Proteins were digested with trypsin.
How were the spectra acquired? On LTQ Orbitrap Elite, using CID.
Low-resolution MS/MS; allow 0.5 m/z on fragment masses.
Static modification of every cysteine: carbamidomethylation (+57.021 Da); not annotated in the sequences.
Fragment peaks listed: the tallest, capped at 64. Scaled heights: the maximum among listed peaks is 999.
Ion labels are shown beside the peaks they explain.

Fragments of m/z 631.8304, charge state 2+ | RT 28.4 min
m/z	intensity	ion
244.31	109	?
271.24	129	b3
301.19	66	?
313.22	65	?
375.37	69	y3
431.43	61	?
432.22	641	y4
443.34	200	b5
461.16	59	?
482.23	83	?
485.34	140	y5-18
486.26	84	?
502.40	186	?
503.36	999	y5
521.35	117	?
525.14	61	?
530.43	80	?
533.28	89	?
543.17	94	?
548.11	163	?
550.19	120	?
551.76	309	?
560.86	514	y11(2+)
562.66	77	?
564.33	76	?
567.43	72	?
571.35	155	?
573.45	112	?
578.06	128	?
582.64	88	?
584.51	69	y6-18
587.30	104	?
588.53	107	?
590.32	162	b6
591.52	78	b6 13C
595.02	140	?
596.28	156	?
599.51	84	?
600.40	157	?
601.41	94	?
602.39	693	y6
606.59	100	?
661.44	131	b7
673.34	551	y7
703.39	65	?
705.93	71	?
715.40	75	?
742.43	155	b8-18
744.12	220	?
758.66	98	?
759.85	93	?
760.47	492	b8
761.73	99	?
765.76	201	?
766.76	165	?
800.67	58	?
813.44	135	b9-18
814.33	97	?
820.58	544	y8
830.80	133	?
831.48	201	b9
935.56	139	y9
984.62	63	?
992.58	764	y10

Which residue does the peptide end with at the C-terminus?
Arginine [R].

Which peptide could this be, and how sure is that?
AAQGDFAVAGTVR (confidence 0.99)

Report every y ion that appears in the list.
y3, y4, y5, y6, y7, y8, y9, y10 and y11.

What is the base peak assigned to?
The ion y5 gives the peak at m/z 503.36; it corresponds to the last 5 residues (AGTVR), charge 1+.

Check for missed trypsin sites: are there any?
None were missed.